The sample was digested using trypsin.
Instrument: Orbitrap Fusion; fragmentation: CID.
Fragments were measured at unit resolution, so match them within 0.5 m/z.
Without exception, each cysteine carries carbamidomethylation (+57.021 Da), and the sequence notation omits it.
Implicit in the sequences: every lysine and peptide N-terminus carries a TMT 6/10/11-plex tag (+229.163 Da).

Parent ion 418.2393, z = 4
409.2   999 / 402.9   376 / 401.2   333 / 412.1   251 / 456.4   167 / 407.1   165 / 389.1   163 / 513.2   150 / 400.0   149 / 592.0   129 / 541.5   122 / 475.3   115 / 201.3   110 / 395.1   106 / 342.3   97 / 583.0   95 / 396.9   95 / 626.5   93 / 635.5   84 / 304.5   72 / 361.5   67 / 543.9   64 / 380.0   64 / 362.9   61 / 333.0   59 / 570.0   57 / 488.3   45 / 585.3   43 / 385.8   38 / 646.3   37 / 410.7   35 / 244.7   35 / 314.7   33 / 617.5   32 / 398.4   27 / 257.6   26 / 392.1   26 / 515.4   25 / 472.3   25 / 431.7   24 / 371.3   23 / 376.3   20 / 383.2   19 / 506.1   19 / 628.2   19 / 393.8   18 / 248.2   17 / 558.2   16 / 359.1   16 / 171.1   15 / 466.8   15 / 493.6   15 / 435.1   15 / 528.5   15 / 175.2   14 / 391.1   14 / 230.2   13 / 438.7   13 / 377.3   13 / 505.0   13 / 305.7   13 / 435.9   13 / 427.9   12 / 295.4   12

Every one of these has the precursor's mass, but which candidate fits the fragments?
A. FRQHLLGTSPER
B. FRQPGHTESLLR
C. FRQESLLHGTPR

A, FRQHLLGTSPER.

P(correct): 0.99
Assignments: y3 (401.2); b5 2+ or b10 3+ (456.4); b6 2+ (513.2); b4 2+ (400.0); b8 2+ (592.0); b7 2+ (541.5); y3 2+ (201.3); b8 3+ (395.1); b6 3+ (342.3); b8-H2O 2+ (583.0); b9-H2O 2+ (626.5); b9 2+ (635.5); y4 (488.3); y6 (646.3); b2-H2O (515.4)